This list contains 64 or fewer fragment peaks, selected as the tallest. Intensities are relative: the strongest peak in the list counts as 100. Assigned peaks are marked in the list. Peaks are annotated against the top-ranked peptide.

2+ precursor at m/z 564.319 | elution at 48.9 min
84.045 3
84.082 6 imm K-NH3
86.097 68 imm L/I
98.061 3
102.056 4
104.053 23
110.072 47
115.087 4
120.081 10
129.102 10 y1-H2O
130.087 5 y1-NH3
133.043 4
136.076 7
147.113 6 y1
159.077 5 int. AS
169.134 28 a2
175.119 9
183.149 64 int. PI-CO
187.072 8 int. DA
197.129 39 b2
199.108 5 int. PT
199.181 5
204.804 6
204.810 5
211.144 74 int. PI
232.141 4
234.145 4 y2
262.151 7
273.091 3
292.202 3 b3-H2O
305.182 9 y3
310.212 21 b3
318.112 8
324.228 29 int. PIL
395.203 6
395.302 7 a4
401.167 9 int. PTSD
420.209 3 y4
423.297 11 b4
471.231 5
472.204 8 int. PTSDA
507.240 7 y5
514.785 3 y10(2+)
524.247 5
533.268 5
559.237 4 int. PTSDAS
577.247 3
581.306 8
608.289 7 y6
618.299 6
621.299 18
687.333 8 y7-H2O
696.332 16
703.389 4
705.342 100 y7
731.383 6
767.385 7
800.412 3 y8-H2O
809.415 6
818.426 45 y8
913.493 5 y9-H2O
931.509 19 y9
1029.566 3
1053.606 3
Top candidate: VPILPTSDASK
Confidence: 99%
Monoisotopic mass: 1126.6234 Da | Bonds covered: 10 of 10 | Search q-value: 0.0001 | Measured neutral mass: 1126.623 Da | Residues whose order the peaks leave open: none

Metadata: Proteolytic enzyme: trypsin. Spectrometer: Q Exactive.